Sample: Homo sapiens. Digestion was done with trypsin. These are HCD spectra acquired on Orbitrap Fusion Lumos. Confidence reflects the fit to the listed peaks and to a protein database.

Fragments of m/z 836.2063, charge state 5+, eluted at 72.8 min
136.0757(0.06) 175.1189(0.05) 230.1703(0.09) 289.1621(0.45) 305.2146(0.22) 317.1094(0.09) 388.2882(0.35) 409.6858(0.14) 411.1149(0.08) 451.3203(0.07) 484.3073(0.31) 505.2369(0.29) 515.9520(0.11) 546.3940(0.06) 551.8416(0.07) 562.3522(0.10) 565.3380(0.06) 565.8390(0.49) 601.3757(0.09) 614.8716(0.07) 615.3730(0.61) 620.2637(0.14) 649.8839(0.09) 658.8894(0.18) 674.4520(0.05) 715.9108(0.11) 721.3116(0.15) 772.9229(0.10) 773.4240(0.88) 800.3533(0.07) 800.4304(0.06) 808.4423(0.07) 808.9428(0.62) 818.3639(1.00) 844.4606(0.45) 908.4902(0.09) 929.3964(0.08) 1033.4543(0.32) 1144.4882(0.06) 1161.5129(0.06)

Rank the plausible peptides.
(+304.21)-TK(+304.21)EYVSNDAAQS(+79.97)DDEEK(+304.21)LQSQPTDTDGGR [99%]

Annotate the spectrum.
175.1189 -> y1+, 289.1621 -> y3+, 505.2369 -> y5+, 620.2637 -> y6+, 721.3116 -> y7+, 818.3639 -> y8+, 409.6858 -> y8++, 1033.4543 -> y10+, 1161.5129 -> y11+, 484.3073 -> b3++, 565.8390 -> b4++, 615.3730 -> b5++, 658.8894 -> b6++, 715.9108 -> b7++, 773.4240 -> b8++, 808.9428 -> b9++, 844.4606 -> b10++, 908.4902 -> b11++, 800.3533 -> y8-H2O+, 929.3964 -> y9-NH3+, 1144.4882 -> y11-NH3+, 649.8839 -> b6-H2O++, 800.4304 -> b9-NH3++, 317.1094 -> int SND, 546.3940 -> int K(+304.21)L, 562.3522 -> int K(+304.21)E, 674.4520 -> int K(+304.21)LQ, 136.0757 -> Y immonium, 305.2146 -> tag ion

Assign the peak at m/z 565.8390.
The signal at m/z 565.8390 corresponds to b4++, namely the first 4 residues (TKEY), charge 2+.

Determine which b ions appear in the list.
b3, b4, b5, b6, b7, b8, b9, b10 and b11.

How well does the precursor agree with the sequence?
Calc. m/z 836.2064, error -0.1 ppm.